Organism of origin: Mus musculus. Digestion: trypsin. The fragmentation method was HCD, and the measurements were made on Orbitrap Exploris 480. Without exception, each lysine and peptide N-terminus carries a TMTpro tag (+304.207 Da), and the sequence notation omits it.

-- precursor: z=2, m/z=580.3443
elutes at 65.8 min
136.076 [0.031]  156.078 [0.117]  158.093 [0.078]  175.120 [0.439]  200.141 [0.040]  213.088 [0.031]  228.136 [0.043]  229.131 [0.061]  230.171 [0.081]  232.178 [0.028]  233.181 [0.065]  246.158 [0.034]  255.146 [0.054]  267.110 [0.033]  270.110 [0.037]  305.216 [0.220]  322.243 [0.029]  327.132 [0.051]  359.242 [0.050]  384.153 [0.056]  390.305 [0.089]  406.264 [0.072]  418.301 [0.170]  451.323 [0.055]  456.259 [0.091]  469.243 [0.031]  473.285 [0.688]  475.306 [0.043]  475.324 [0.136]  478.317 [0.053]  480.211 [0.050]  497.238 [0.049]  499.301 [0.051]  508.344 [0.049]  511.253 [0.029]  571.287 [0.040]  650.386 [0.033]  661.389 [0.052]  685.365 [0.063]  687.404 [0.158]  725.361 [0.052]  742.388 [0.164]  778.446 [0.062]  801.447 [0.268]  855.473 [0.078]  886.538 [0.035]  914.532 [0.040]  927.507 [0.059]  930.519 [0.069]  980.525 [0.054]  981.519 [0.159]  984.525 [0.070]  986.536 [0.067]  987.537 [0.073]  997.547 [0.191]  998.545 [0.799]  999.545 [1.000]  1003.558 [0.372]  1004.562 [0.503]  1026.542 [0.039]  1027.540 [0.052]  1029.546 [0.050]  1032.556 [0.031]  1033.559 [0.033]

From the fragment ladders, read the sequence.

The precursor appears at m/z 580.3443 with charge 2+; its neutral mass is 1158.674 Da.

y series (read from the C-terminus; start 19.018, water plus a proton):
y1 175.120: +156.102 = R
y2 246.158: +71.038 = A
y3 359.242: +113.084 = L/I
y4 473.285: +114.043 = N
y6 685.365: +212.080 = tentatively D + P, order unknown
y7 742.388: +57.023 = G
Remainder from the last y ion to MH+: 417.29 = L/I with the terminal +304.21

b fragments, read from the N-terminus, starting with one proton (1.007):
b1 418.301: +417.294 = L/I with the terminal +304.21
b2 475.324: +57.023 = G
b4 687.404: +212.080 = tentatively D + P, order unknown
b5 801.447: +114.043 = N
b6 914.532: +113.085 = L/I
Beyond the last b ion, up to the whole peptide (MH+, less water): 227.14 = tentatively A + R, or L/I + N, or Q + V, order unknown

Together the steps give LG[gap 212.080]NLAR, with each open stretch written as its mass. I and L are not distinguished.

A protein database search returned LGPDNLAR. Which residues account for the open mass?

PD weighs 212.080, for the gap of 212.080.
Peptide mass: 1158.668 Da (calculated).

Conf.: firm
Labelled peaks: y1-NH3 at 158.093, y1 at 175.120, y2-NH3 at 229.131, y2 at 246.158, internal GPD at 270.110, intact tag at 305.216, internal PDN at 327.132, y3 at 359.242, internal GPDN at 384.153, a1 at 390.305, b1 at 418.301, y4-NH3 at 456.259, y4 at 473.285, b2 at 475.324, internal PDNLA at 511.253, y5-NH3 at 571.287, y6 at 685.365, b4 at 687.404, y7-NH3 at 725.361, y7 at 742.388, b5 at 801.447, a6 at 886.538, b6 at 914.532